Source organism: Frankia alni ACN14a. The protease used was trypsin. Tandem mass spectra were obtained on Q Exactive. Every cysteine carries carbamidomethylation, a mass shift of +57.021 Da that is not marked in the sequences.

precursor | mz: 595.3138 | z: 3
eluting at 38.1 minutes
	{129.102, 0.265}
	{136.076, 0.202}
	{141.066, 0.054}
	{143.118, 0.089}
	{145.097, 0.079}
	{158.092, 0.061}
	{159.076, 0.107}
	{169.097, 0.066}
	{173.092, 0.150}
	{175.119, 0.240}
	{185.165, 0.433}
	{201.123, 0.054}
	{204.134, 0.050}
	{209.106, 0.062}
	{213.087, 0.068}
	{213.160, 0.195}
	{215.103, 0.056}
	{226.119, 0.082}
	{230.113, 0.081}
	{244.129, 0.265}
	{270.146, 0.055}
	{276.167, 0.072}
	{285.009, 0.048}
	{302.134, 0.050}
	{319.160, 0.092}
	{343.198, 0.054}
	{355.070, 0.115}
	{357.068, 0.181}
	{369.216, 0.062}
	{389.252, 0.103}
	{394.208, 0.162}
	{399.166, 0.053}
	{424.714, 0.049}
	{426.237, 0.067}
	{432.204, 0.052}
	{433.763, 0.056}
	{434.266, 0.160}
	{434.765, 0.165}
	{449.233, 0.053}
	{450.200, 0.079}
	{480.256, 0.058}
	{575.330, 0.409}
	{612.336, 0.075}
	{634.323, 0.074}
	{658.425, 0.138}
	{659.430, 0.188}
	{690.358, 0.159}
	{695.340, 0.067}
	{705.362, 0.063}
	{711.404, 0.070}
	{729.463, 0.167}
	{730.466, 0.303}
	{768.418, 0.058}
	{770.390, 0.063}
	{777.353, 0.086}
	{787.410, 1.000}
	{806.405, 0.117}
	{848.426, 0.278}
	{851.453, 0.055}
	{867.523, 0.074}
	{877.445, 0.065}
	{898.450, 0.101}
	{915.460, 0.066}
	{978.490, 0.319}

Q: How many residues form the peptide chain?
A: It contains 16 residues.

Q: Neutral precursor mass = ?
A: 1782.920 Da, found by subtracting 1.00728 from the m/z and multiplying the difference by 3.

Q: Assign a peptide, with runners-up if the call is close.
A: VDKPATVGTQPDWLTR 99%

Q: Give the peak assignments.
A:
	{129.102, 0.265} unassigned
	{136.076, 0.202} unassigned
	{141.066, 0.054} unassigned
	{143.118, 0.089} unassigned
	{145.097, 0.079} unassigned
	{158.092, 0.061} y1-17
	{159.076, 0.107} unassigned
	{169.097, 0.066} unassigned
	{173.092, 0.150} unassigned
	{175.119, 0.240} y1
	{185.165, 0.433} unassigned
	{201.123, 0.054} unassigned
	{204.134, 0.050} unassigned
	{209.106, 0.062} unassigned
	{213.087, 0.068} unassigned
	{213.160, 0.195} unassigned
	{215.103, 0.056} b2
	{226.119, 0.082} unassigned
	{230.113, 0.081} unassigned
	{244.129, 0.265} unassigned
	{270.146, 0.055} PAT internal
	{276.167, 0.072} y2
	{285.009, 0.048} unassigned
	{302.134, 0.050} unassigned
	{319.160, 0.092} unassigned
	{343.198, 0.054} b3
	{355.070, 0.115} unassigned
	{357.068, 0.181} unassigned
	{369.216, 0.062} PATV internal
	{389.252, 0.103} y3
	{394.208, 0.162} y6(2+)
	{399.166, 0.053} PDW internal
	{424.714, 0.049} unassigned
	{426.237, 0.067} b9-18(2+)
	{432.204, 0.052} unassigned
	{433.763, 0.056} unassigned
	{434.266, 0.160} unassigned
	{434.765, 0.165} unassigned
	{449.233, 0.053} y7-18(2+)
	{450.200, 0.079} unassigned
	{480.256, 0.058} unassigned
	{575.330, 0.409} y4
	{612.336, 0.075} b6
	{634.323, 0.074} unassigned
	{658.425, 0.138} unassigned
	{659.430, 0.188} unassigned
	{690.358, 0.159} y5
	{695.340, 0.067} unassigned
	{705.362, 0.063} unassigned
	{711.404, 0.070} b7
	{729.463, 0.167} unassigned
	{730.466, 0.303} unassigned
	{768.418, 0.058} b8
	{770.390, 0.063} y6-17
	{777.353, 0.086} unassigned
	{787.410, 1.000} y6
	{806.405, 0.117} unassigned
	{848.426, 0.278} unassigned
	{851.453, 0.055} unassigned
	{867.523, 0.074} unassigned
	{877.445, 0.065} unassigned
	{898.450, 0.101} y7-17
	{915.460, 0.066} unassigned
	{978.490, 0.319} unassigned

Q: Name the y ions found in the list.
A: y1, y2, y3, y4, y5 and y6.

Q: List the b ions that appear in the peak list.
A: b2, b3, b6, b7 and b8.